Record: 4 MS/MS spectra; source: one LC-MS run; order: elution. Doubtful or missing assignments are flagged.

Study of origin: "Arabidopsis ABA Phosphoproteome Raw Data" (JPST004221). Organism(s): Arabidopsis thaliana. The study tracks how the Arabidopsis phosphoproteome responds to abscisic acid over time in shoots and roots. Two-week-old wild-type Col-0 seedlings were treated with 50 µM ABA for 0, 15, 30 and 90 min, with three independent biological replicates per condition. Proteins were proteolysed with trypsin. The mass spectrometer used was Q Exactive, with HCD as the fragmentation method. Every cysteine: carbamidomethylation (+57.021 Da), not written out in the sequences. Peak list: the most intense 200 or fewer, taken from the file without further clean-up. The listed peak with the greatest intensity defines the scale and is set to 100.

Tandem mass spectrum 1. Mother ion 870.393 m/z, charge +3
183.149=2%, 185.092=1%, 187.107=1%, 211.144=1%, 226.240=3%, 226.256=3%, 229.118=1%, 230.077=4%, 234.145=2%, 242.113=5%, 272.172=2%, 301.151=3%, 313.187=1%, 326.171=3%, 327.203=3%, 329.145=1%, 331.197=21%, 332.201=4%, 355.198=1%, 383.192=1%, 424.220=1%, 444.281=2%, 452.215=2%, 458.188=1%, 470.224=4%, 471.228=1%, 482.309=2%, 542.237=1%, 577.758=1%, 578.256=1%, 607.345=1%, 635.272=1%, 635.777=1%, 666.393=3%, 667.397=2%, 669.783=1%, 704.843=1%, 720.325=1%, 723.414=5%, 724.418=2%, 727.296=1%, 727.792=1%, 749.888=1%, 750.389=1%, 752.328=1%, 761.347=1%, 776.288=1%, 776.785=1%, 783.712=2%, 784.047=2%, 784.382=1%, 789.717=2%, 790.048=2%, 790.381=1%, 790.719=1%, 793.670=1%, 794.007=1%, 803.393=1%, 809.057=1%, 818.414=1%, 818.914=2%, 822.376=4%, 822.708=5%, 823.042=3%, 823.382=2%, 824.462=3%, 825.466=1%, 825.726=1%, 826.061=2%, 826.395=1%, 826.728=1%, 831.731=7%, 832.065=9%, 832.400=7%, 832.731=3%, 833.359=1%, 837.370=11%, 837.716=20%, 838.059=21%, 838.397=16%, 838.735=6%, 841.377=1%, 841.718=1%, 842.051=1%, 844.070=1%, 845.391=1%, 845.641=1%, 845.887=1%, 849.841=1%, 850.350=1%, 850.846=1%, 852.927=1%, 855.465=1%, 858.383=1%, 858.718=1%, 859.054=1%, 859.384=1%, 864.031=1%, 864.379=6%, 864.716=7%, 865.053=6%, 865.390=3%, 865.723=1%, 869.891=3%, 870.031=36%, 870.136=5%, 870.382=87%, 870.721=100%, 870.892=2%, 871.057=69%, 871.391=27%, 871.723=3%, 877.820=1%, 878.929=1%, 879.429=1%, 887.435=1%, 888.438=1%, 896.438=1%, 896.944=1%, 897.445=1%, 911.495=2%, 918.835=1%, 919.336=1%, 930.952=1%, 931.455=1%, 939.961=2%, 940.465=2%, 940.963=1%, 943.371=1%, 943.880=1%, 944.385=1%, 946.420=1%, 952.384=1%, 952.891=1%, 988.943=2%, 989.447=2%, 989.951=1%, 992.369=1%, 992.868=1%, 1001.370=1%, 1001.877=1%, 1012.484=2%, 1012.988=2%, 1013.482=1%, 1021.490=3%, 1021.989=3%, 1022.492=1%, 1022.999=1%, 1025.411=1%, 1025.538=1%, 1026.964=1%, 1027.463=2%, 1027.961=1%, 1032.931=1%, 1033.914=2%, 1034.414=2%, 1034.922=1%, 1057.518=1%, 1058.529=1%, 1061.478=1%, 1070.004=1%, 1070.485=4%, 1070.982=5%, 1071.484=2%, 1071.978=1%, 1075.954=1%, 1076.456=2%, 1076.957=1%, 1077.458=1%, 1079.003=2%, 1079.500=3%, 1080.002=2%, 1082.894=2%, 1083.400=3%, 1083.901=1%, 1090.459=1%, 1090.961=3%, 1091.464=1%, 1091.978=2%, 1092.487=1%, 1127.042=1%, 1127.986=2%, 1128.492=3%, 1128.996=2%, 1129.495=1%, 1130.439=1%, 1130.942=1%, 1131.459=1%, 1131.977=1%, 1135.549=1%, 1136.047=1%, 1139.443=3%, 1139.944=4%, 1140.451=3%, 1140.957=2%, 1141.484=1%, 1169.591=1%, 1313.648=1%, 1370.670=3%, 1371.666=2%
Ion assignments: y(2) at 272.172; y(4) at 482.309; y(6) at 666.393; y(7) at 723.414; y(8) at 824.462; y(9) at 911.495; y(10) at 1025.538; y(12) at 1169.591; y(14) at 1313.648; y(15) at 1370.670; y(16)^2+ at 749.888; y(17)^2+ at 818.414; y(20)^2+ at 988.943; y(21)^2+ at 1070.485; y(22)^2+ at 1127.986; y(24)^3+ at 822.376; y(25)^3+ at 841.377; b(3) at 242.113; b(4) at 355.198; b(5) at 470.224; b(7) at 720.325; b(17)^2+ at 849.841; y(18)-H3PO4^2+ at 852.927; y(19)-H3PO4^2+ at 896.438; y(20)-H3PO4^2+ at 939.961; y(21)-H3PO4^2+ at 1021.490; y(21)-H2O^2+ at 1061.478; y(22)-H3PO4^2+ at 1079.003; y(23)-H3PO4^2+ at 1135.549; b(5)-H2O at 452.215; a(4) at 327.203; internal PLD at 326.171; internal GPLD at 383.192; b(5) iso1 at 471.228; y(6) iso1 at 667.397; y(7) iso1 at 724.418; y(16)^2+ iso1 at 750.389; y(17)^2+ iso1 at 818.914; y(24)^3+ iso1 at 822.708; y(24)^3+ iso2 at 823.042; y(24)^3+ iso3 at 823.382; y(8) iso1 at 825.466; y(25)^3+ iso1 at 841.718; y(25)^3+ iso2 at 842.051; y(19)-H3PO4^2+ iso1 at 896.944; y(19)-H3PO4^2+ iso2 at 897.445; y(20)-H3PO4^2+ iso1 at 940.465; y(20)-H3PO4^2+ iso2 at 940.963; y(20)^2+ iso1 at 989.447; y(20)^2+ iso2 at 989.951; y(21)-H3PO4^2+ iso1 at 1021.989; y(21)-H3PO4^2+ iso2 at 1022.492; y(21)-H3PO4^2+ iso3 at 1022.999; y(21)^2+ iso1 at 1070.982; y(21)^2+ iso2 at 1071.484; y(21)^2+ iso3 at 1071.978; y(22)-H3PO4^2+ iso1 at 1079.500; y(22)-H3PO4^2+ iso2 at 1080.002; y(22)^2+ iso1 at 1128.492; y(22)^2+ iso2 at 1128.996; y(22)^2+ iso3 at 1129.495; y(23)-H3PO4^2+ iso1 at 1136.047; y(15) iso1 at 1371.666
Ranked matches:
  SGPLDYSSS[+79.9663]HKGGSGSNSTGPSPLPR, probability 85%
  SGPLDYSS[+79.9663]SHKGGSGSNSTGPSPLPR, probability 10%

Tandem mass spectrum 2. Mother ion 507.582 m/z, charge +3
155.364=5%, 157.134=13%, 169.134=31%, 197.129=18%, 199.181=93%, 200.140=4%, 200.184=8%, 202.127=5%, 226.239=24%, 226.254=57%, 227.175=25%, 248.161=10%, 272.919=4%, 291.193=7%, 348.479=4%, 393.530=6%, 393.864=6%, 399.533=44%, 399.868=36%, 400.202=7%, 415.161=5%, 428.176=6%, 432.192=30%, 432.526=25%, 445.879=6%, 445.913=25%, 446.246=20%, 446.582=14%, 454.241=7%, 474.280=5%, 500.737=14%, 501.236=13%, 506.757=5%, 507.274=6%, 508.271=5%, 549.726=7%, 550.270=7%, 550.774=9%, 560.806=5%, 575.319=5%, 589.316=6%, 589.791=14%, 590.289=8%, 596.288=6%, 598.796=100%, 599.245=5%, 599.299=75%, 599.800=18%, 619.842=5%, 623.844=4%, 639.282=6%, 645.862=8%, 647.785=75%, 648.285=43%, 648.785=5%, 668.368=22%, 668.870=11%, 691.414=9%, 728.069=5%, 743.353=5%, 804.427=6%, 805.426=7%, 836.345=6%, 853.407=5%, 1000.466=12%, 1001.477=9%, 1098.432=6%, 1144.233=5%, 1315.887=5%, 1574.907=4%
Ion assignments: y(2) at 248.161; y(3) at 415.161; y(6) at 836.345; y(8) at 1098.432; y(8)^2+ at 549.726; y(10)^2+ at 647.785; y(10)^3+ at 432.192; b(2) at 227.175; y(4)-H3PO4 at 454.241; y(8)-H3PO4 at 1000.466; y(8)-H3PO4^2+ at 500.737; y(9)-H3PO4^2+ at 550.270; y(10)-H3PO4^2+ at 598.796; a(2) at 199.181; internal PV-CO at 169.134; internal PV at 197.129; internal PVFDHF at 743.353; a(2) iso1 at 200.184; y(10)^3+ iso1 at 432.526; y(8)-H3PO4^2+ iso1 at 501.236; y(10)-H3PO4^2+ iso1 at 599.299; y(10)-H3PO4^2+ iso2 at 599.800; y(10)^2+ iso1 at 648.285; y(10)^2+ iso2 at 648.785; y(8)-H3PO4 iso1 at 1001.477
Ranked matches:
  LLPVFDHFHS[+79.9663]TK, probability 95%

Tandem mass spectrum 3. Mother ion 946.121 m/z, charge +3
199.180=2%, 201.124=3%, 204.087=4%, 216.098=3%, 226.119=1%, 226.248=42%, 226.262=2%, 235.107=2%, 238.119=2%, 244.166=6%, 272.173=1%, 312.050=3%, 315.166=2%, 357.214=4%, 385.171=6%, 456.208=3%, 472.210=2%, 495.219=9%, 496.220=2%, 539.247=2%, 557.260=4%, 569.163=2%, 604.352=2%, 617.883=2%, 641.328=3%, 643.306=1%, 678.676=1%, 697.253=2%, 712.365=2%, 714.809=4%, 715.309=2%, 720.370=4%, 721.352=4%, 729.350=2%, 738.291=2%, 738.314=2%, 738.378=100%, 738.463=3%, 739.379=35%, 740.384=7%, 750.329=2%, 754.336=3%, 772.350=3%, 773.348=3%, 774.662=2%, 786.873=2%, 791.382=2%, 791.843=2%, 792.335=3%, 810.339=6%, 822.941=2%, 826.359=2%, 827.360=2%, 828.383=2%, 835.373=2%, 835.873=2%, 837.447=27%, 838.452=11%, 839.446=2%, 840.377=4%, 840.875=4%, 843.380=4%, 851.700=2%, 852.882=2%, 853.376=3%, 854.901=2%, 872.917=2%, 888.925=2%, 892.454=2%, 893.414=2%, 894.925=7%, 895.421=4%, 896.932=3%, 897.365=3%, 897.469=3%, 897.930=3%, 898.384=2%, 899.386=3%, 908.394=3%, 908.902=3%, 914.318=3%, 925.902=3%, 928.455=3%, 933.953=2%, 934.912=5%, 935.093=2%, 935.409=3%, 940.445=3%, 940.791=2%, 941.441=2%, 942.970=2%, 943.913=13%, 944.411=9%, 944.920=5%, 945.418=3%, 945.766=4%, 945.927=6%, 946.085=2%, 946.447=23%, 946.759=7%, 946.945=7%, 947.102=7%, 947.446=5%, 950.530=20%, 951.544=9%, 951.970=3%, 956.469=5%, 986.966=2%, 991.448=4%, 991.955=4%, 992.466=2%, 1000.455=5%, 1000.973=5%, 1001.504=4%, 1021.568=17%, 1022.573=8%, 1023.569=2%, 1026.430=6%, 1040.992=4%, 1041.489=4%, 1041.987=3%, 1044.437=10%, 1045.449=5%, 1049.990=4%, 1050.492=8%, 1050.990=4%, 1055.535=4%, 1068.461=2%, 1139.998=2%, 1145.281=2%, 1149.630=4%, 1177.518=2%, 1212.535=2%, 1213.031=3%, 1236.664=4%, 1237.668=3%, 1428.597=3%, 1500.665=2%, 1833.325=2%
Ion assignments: y(2) at 244.166; y(6) at 641.328; y(7) at 738.378; y(8) at 837.447; y(9) at 950.530; y(10) at 1021.568; y(11) at 1149.630; y(12) at 1236.664; b(5) at 569.163; b(6) at 697.253; b(7) at 810.339; b(8) at 897.365; b(9) at 1044.437; b(13) at 1428.597; b(13)^2+ at 714.809; b(14)^2+ at 750.329; b(17)^2+ at 908.394; b(18)^2+ at 943.913; b(19)^2+ at 1000.455; b(20)^2+ at 1049.990; y(7)-H2O at 720.370; y(7)-NH3 at 721.352; b(7)-H3PO4 at 712.365; b(7)-H2O at 792.335; b(9)-H2O at 1026.430; b(15)-H2O^2+ at 791.843; b(17)-H2O^2+ at 899.386; b(18)-H3PO4^2+ at 894.925; b(18)-H2O^2+ at 934.912; b(19)-H2O^2+ at 991.448; b(20)-H2O^2+ at 1040.992; prec-NH3^3+ at 940.445; internal LS at 201.124; internal SQ at 216.098; internal SF at 235.107; internal PSAE at 385.171; internal PSAEA at 456.208; internal PPNGE at 495.219; internal PSAEAT at 557.260; internal PPNGE iso1 at 496.220; b(13)^2+ iso1 at 715.309; y(7) iso1 at 739.379; y(7) iso2 at 740.384; y(8) iso1 at 838.452; b(18)-H3PO4^2+ iso1 at 895.421; b(17)^2+ iso1 at 908.902; b(18)-H2O^2+ iso1 at 935.409; b(18)^2+ iso1 at 944.411; b(18)^2+ iso2 at 944.920; b(18)^2+ iso3 at 945.418; b(19)-H2O^2+ iso1 at 991.955; y(10) iso1 at 1022.573; y(10) iso2 at 1023.569; b(20)-H2O^2+ iso1 at 1041.489; b(20)-H2O^2+ iso2 at 1041.987; b(9) iso1 at 1045.449; b(20)^2+ iso1 at 1050.492; b(20)^2+ iso2 at 1050.990; y(12) iso1 at 1237.668
Ranked matches:
  S[+79.9663]ESANKLSFPSAEATSQAIVPPNGEPK, probability 75%
  SES[+79.9663]ANKLSFPSAEATSQAIVPPNGEPK, probability 20%

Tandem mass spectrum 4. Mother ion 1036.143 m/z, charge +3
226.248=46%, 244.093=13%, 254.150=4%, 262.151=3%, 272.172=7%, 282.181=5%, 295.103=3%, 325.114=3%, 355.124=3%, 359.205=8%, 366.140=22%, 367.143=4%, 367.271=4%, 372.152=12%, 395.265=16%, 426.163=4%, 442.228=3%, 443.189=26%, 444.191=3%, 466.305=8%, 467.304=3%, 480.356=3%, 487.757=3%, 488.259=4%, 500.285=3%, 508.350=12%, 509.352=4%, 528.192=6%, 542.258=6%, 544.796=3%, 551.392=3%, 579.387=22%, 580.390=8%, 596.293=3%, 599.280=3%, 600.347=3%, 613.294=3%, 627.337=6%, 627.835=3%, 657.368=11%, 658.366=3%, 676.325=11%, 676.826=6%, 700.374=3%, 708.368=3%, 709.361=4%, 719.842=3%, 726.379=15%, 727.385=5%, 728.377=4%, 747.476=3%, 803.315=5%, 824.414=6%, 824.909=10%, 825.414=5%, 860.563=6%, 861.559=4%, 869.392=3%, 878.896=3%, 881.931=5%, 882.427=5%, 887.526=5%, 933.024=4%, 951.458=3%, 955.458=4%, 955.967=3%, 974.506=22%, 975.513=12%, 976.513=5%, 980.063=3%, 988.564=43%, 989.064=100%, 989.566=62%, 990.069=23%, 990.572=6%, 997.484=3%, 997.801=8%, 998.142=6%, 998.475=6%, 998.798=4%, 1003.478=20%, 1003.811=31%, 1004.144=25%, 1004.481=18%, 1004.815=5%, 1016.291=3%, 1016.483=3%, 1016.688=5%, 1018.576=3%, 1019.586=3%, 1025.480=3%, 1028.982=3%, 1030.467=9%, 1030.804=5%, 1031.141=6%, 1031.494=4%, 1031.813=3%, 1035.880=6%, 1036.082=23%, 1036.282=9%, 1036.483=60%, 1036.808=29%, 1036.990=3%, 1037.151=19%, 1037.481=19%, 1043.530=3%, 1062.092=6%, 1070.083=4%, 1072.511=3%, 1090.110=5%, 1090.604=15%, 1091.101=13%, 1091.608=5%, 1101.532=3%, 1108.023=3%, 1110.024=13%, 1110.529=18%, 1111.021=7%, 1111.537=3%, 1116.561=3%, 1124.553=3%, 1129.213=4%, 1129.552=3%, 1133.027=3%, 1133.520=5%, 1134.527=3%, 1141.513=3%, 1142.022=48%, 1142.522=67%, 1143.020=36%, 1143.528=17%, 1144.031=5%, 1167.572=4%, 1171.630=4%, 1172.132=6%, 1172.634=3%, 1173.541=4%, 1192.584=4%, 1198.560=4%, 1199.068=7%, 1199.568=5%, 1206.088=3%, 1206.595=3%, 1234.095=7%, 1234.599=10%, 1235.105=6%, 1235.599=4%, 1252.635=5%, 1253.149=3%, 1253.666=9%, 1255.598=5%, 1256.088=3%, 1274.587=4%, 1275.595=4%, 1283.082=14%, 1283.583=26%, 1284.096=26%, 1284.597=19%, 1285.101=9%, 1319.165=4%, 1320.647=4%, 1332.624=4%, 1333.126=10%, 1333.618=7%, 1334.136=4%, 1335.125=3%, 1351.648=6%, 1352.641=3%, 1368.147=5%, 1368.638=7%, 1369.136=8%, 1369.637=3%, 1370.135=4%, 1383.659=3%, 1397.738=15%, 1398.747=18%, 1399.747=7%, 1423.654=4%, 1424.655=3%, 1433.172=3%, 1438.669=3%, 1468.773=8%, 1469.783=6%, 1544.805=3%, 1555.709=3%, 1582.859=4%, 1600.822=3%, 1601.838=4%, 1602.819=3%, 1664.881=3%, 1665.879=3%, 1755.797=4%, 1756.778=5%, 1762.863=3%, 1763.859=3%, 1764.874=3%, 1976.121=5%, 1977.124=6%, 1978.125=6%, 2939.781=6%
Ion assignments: y(2) at 272.172; y(3) at 359.205; y(5) at 600.347; y(6) at 657.368; y(9) at 974.506; y(9)^2+ at 487.757; y(10) at 1141.513; y(12) at 1351.648; y(12)^2+ at 676.325; y(13) at 1438.669; y(13)^2+ at 719.842; y(16) at 1762.863; y(16)^2+ at 881.931; y(23)^2+ at 1283.082; y(24)^2+ at 1332.624; y(25)^2+ at 1368.147; y(27)^3+ at 997.801; b(2) at 244.093; b(3) at 372.152; b(4) at 443.189; b(5) at 542.258; b(6) at 599.280; b(16) at 1755.797; y(10)-H3PO4 at 1043.530; y(12)-H3PO4 at 1253.666; y(12)-H3PO4^2+ at 627.337; y(16)-H3PO4 at 1664.881; y(23)-H3PO4^2+ at 1234.095; y(26)-NH3^2+ at 1423.654; b(3)-NH3 at 355.124; b(4)-NH3 at 426.163; b(16)-H2O^2+ at 869.392; prec-H3PO4^3+ at 1003.478; prec-NH3^3+ at 1030.467; b(4) iso1 at 444.191; y(12)-H3PO4^2+ iso1 at 627.835; y(6) iso1 at 658.366; y(12)^2+ iso1 at 676.826; y(16)^2+ iso1 at 882.427; y(9) iso1 at 975.513; y(9) iso2 at 976.513; y(27)^3+ iso1 at 998.142; y(27)^3+ iso2 at 998.475; prec-H3PO4^3+ iso1 at 1003.811; prec-H3PO4^3+ iso2 at 1004.144; prec-H3PO4^3+ iso3 at 1004.481; prec-NH3^3+ iso1 at 1030.804; prec-NH3^3+ iso2 at 1031.141; y(23)-H3PO4^2+ iso1 at 1234.599; y(23)-H3PO4^2+ iso2 at 1235.105; y(23)-H3PO4^2+ iso3 at 1235.599; y(23)^2+ iso1 at 1283.583; y(23)^2+ iso2 at 1284.096; y(23)^2+ iso3 at 1284.597; y(24)^2+ iso1 at 1333.126; y(24)^2+ iso2 at 1333.618; y(12) iso1 at 1352.641; y(25)^2+ iso1 at 1368.638; y(25)^2+ iso2 at 1369.136; y(25)^2+ iso3 at 1369.637; y(16)-H3PO4 iso1 at 1665.879; y(16) iso1 at 1763.859; y(16) iso2 at 1764.874
Ranked matches:
  DQQAVGYMANHEPLNSPLS[+79.9663]PGYGLQSPR, probability 90%